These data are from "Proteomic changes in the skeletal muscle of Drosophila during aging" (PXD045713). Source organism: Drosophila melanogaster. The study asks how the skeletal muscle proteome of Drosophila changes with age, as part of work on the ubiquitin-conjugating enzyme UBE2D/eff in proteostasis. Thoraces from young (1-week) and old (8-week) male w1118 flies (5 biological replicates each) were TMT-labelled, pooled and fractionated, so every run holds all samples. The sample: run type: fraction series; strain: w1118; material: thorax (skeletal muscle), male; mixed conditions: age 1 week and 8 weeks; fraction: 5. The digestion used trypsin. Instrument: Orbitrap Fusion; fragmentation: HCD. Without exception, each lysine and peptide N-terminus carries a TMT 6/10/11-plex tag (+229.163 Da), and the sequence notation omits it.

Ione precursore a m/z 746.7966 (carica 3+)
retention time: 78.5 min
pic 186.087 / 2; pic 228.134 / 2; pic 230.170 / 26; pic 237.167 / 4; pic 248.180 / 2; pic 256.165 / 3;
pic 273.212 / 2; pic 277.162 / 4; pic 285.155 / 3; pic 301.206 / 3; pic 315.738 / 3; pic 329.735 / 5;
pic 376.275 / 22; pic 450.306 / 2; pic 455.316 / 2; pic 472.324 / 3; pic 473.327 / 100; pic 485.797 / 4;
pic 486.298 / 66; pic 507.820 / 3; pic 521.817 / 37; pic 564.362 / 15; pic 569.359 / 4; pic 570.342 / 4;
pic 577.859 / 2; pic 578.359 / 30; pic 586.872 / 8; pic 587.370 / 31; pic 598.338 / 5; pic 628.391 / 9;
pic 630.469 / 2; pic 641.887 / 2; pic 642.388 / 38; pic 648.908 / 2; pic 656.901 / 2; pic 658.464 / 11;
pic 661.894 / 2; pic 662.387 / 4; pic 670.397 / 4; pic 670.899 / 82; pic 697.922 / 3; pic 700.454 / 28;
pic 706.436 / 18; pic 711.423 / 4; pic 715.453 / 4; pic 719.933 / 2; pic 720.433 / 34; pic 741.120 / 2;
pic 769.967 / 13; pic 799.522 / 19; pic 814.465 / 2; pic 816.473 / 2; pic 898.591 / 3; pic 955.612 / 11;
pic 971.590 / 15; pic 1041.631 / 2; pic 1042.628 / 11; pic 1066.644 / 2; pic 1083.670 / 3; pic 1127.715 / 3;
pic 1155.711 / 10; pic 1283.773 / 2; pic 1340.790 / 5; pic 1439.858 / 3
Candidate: AKPTDALQGVVLNPK 0.99
Molecular formula: C93[13C]12H179N22[15N]3O27
Theoretical neutral mass: 2237.3716 Da
Intensity explained: 86%
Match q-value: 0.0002
Protein's organism: Drosophila melanogaster
Residues the ladder does not order: P3-D5
Peak identities: QG internal (186.087), LN internal (228.134), tag ion (230.170), y2^2+ (237.167), GVV internal (256.165), a1 (273.212), QGV internal (285.155), b1 (301.206), b2^2+ (329.735), y1 (376.275), y2-H2O (455.316), y2 (473.327), b5^2+ (486.298), b6^2+ (521.817), b7-H2O^2+ (569.359), y3-NH3 (570.342), b7^2+ (578.359), y3 (587.370), a2 (630.469), b8^2+ (642.388), b2 (658.464), b9-H2O^2+ (661.894), b9-NH3^2+ (662.387), b9^2+ (670.899), y4 (700.454), b10-H2O^2+ (711.423), b10^2+ (720.433), p-NH3^3+ (741.120), b11^2+ (769.967), y5 (799.522), y6 (898.591), y7 (955.612), b5 (971.590), b6 (1042.628), y8-NH3 (1066.644), y8 (1083.670), a7 (1127.715), b7 (1155.711), b8 (1283.773), b9 (1340.790), b10 (1439.858)